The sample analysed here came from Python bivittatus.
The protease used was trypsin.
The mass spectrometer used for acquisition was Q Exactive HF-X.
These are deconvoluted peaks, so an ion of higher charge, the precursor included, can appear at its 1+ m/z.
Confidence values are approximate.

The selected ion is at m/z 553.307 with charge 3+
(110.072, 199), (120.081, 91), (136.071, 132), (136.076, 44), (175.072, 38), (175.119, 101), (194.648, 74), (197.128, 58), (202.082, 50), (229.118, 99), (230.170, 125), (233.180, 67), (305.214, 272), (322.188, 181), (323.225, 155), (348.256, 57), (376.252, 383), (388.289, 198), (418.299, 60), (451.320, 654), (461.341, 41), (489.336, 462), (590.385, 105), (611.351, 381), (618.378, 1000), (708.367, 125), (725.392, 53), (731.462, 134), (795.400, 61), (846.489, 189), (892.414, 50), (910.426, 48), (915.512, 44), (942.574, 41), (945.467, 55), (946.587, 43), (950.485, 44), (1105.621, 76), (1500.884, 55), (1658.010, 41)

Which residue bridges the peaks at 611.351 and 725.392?
They sit 114.041 apart, and that matches asparagine (N) (residue mass 114.043).

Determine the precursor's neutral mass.
First m/z − 1.00728, then × 3: 1656.899 Da.

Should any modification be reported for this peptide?
Yes, record a TMTpro tag on the N-terminus, carbamidomethylation on C8 and a TMTpro tag on K9.

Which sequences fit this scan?
[TMTpro]-ALELDSNC[Carbamidomethyl]K[TMTpro] (99%)

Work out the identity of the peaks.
[(618.378, "b3"), (451.320, "y1"), (489.336, "b2"), (376.252, "b1"), (611.351, "y2"), (305.214, "whole tag"), (846.489, "b5"), (731.462, "b4"), (708.367, "y3-NH3"), (590.385, "a3"), (229.118, "LD internal"), (795.400, "y4-NH3"), (348.256, "a1"), (725.392, "y3"), (202.082, "SN internal"), (910.426, "y5-NH3"), (915.512, "b6-H2O"), (461.341, "a2")]

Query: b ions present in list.
b1, b2, b3, b4 and b5.

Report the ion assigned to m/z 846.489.
The ion b5 gives the peak at m/z 846.489; it corresponds to the first 5 residues (ALELD), charge 1+.

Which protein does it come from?
Stress-induced-phosphoprotein 1 (STIP1, A0A9F2R3D1), residues 454 to 462.